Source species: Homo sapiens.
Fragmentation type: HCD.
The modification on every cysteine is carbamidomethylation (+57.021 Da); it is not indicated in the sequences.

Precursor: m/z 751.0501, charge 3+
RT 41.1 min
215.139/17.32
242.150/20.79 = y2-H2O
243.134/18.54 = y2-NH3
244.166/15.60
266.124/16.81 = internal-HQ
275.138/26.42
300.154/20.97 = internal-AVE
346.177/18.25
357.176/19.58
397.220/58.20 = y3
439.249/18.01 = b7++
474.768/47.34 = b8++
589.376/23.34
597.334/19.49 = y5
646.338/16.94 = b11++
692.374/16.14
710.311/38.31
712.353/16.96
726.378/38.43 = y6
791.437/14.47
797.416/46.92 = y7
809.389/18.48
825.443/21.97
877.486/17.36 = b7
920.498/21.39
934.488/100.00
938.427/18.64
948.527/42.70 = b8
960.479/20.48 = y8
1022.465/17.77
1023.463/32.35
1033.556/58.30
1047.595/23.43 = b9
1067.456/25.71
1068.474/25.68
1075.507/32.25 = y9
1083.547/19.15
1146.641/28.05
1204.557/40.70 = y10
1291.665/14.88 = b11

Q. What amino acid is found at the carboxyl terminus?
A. Leucine or isoleucine, L/I.

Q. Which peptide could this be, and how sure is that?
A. KHQILEQAVEDYAETVHQL
Certainty: 99%